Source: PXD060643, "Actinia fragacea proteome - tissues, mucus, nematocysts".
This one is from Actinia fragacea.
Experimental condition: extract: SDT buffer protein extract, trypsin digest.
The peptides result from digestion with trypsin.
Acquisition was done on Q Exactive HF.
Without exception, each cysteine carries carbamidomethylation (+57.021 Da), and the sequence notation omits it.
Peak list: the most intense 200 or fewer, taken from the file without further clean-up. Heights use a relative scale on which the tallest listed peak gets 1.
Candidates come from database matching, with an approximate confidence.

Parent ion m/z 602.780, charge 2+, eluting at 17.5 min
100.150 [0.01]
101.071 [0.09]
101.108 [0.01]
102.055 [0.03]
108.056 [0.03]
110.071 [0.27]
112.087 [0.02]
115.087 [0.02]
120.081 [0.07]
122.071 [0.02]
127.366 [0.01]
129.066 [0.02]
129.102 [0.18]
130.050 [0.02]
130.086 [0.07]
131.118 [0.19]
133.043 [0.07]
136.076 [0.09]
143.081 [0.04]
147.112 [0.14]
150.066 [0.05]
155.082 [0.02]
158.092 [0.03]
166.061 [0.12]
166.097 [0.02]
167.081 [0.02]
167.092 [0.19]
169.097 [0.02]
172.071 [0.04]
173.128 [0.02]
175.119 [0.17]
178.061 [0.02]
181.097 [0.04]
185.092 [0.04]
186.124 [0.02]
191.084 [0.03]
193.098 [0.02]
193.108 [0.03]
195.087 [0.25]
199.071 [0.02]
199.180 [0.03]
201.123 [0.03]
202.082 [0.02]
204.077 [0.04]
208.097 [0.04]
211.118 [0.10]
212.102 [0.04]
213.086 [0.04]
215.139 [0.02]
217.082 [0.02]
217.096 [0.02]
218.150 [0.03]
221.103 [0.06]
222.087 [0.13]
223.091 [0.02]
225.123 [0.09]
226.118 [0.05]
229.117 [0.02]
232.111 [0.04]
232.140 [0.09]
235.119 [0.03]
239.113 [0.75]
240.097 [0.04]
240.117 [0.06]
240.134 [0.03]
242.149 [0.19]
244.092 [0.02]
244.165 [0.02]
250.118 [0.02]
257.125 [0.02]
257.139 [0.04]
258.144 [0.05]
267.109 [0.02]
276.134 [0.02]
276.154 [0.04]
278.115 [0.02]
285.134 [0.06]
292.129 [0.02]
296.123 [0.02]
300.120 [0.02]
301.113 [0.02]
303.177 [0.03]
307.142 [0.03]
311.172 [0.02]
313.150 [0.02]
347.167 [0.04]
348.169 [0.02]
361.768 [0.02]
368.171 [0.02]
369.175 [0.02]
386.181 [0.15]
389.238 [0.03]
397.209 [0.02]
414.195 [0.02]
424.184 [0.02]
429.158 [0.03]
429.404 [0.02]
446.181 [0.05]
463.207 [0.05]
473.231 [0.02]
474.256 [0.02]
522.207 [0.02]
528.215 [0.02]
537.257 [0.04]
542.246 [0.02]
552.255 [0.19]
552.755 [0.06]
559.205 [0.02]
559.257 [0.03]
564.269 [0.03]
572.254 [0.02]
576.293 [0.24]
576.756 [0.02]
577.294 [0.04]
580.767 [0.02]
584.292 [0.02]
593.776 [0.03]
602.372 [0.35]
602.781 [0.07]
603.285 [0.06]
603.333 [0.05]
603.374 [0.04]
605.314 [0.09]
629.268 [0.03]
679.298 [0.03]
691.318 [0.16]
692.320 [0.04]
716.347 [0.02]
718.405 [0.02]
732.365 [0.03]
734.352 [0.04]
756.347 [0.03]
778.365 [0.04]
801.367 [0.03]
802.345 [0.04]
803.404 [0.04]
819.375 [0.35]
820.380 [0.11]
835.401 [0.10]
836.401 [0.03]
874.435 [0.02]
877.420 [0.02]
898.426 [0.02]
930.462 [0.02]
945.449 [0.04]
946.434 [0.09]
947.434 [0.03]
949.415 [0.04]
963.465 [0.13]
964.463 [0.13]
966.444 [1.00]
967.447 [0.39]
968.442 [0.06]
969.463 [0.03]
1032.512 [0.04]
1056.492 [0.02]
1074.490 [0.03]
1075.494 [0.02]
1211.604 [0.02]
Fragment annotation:
m/z 175.119: y1
m/z 303.177: y2
m/z 463.207: y3
m/z 576.293: y4
m/z 691.318: y5
m/z 819.375: y6
m/z 966.444: y7
m/z 552.255: y8^2
m/z 239.113: b2
m/z 386.181: b3
m/z 629.268: b5
m/z 158.092: y1-NH3
m/z 446.181: y3-NH3
m/z 801.367: y6-H2O
m/z 802.345: y6-NH3
m/z 949.415: y7-NH3
m/z 221.103: b2-H2O
m/z 368.171: b3-H2O
m/z 211.118: a2
m/z 593.776: precursor-H2O^2
m/z 602.781: precursor^2
m/z 201.123: int DL-CO
m/z 229.117: int DL
m/z 244.092: int QD
m/z 257.139: int HF-CO
m/z 276.134: int FQ
m/z 285.134: int HF
m/z 528.215: int HFQD
m/z 101.071: immonium Q
m/z 110.071: immonium H
m/z 112.087: immonium R-NH3
m/z 120.081: immonium F
m/z 133.043: immonium C(cam)
m/z 240.117: b2+i
m/z 552.755: y8^2+i
m/z 577.294: y4+i
m/z 603.285: precursor^2+i
m/z 692.320: y5+i
m/z 820.380: y6+i
m/z 967.447: y7+i
m/z 968.442: y7+2i
Best hit: THFQDLCQR
Chance of being right: 99%
Also possible: none close
Modifications: only the fixed ones | Chemical formula: C50H77N17O16S | Calculated mass: 1203.5455 Da | Intensity explained: 49% | Bond coverage: 8 of 8 | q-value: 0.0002 | From protein: Uncharacterized protein LOC116289798 (LOC116289798, A0A6P8HAH1) | Residues: 50-58 | Stretches of unproven order: none
Probable co-eluting peptide: LQQTESELEK, charge 2, m/z 602.81; its peaks: y1 147.112, b2 242.149, y2 276.154, y3 389.238, y5 605.314, y6 734.352, y7 835.401, y8 963.465